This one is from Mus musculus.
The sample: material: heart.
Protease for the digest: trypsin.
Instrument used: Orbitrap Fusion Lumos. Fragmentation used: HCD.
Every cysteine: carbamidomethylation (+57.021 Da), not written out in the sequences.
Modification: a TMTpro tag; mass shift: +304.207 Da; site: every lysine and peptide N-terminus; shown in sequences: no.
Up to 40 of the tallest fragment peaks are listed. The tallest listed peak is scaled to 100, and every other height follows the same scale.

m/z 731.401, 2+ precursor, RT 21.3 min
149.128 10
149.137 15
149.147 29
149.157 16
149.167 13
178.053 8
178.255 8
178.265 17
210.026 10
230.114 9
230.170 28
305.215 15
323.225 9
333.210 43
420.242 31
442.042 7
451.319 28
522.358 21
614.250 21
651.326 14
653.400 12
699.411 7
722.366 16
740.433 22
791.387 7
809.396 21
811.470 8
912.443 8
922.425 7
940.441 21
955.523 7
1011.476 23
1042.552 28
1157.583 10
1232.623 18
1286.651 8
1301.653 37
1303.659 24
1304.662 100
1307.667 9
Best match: DSGSASMAK 99%
Mods: only the fixed ones | Molecular formula: C48[13C]14H106N12[15N]4O21S | Explained intensity: 39% | Bonds covered: 7 of 8 | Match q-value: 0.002 | Cleavage: one end was not made by the enzyme | Stretches of unproven order: G3-S4
Peak assignments: 305.22 (cleaved tag) | 420.24 (b1) | 451.32 (y1) | 522.36 (y2) | 651.33 (b4) | 653.40 (y3) | 722.37 (b5) | 740.43 (y4) | 791.39 (b6-H2O) | 809.40 (b6) | 811.47 (y5) | 912.44 (a7) | 922.43 (b7-H2O) | 940.44 (b7) | 955.52 (y7) | 1011.48 (b8) | 1042.55 (y8)